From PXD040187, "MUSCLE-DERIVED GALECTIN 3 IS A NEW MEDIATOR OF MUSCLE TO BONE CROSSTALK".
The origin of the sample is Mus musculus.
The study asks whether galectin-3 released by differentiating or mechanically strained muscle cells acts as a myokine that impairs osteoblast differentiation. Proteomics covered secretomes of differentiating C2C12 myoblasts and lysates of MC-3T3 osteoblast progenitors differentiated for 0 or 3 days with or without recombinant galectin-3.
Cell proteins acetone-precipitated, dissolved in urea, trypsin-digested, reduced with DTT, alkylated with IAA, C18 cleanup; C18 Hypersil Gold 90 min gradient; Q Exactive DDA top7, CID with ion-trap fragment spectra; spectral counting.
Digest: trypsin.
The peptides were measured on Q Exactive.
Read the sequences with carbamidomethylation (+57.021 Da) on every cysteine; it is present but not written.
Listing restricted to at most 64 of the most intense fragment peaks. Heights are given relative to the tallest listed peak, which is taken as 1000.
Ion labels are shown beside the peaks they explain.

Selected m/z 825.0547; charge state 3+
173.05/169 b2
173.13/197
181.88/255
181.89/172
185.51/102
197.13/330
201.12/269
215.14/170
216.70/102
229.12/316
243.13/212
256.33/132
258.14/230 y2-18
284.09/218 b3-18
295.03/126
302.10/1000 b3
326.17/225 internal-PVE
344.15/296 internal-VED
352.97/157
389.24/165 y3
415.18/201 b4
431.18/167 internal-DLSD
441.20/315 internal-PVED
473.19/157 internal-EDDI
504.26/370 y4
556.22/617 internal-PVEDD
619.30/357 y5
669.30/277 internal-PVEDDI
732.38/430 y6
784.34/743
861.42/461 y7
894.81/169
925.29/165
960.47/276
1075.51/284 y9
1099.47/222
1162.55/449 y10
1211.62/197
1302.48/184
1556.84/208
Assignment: DGELPVEDDIDLSDVELDDLEK, fairly high, 90%
PTMs: none
Chemical formula: C104H165N23O46
Theoretical neutral mass: 2472.1279 Da
Precursor error: +5.8 ppm
Matched intensity: 58%
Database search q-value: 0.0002
Source protein: Protein disulfide-isomerase A6 (Pdia6, Q922R8)
Location: 416-437
Protein's organism: Mus musculus